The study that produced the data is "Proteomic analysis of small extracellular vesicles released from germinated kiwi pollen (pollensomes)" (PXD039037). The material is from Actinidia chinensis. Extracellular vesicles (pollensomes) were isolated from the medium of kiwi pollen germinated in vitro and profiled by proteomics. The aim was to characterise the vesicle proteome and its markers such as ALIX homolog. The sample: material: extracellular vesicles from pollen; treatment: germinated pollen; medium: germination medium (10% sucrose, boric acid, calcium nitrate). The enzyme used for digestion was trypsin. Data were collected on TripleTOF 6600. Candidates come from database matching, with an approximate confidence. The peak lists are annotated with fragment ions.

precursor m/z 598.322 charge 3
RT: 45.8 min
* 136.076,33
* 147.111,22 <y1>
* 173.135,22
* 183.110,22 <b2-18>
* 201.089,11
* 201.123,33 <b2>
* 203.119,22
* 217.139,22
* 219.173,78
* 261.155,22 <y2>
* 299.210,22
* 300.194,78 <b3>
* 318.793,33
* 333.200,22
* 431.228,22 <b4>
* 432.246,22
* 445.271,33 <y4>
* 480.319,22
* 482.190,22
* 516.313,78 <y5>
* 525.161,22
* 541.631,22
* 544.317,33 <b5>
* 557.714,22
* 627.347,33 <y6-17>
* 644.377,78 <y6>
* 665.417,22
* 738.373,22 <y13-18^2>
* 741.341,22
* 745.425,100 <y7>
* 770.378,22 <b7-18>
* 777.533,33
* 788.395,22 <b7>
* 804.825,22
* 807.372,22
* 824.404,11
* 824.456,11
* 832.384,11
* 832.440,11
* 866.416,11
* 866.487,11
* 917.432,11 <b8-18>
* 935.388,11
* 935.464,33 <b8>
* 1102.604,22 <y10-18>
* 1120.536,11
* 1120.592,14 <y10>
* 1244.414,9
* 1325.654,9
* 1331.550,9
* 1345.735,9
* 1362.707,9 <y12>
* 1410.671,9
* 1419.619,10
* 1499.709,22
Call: SLVMLEDFLTQALANK 99%
PTMs: none
Chemical formula: C80H133N19O25S
Explained intensity: 51%
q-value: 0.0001
Protein match: Eukaryotic translation initiation factor 3 subunit C (CEY00_Acc10146, A0A2R6R538)
Location: 120-135
Taxon: Actinidia chinensis